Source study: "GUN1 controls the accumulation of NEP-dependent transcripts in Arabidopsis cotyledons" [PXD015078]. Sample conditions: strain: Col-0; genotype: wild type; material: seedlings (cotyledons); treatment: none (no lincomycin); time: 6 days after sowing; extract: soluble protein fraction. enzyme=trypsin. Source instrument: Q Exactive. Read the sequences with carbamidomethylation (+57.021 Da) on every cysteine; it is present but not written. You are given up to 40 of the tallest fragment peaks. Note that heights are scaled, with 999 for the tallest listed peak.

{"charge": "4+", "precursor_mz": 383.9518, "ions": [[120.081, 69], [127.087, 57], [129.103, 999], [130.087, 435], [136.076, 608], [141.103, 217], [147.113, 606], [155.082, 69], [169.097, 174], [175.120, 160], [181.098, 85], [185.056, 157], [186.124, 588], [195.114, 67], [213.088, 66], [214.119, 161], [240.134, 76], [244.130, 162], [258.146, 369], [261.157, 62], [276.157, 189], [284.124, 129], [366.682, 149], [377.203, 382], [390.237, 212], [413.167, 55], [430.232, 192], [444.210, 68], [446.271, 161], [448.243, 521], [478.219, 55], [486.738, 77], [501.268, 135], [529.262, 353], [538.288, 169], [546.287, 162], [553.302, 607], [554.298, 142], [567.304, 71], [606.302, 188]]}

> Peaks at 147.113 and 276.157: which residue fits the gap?
The gap equals 129.044 and corresponds to glutamate (E), which has a residue mass of 129.043.

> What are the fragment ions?
129.103 = y1-18; 130.087 = y1-17; 147.113 = y1; 244.130 = b2; 258.146 = y2-18; 276.157 = y2; 377.203 = y3; 413.167 = b4-17; 430.232 = y4-18; 444.210 = internal KEEG; 448.243 = y4; 478.219 = b9-17(2+); 486.738 = b9(2+); 501.268 = a5; 529.262 = b5

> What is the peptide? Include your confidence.
KDDAVKEEGLATEK (confident)

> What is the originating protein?
Co-chaperone protein p23-1 (P23-1, Q8L7U4), residues 214 to 227; number of other genes with the same peptide: 2.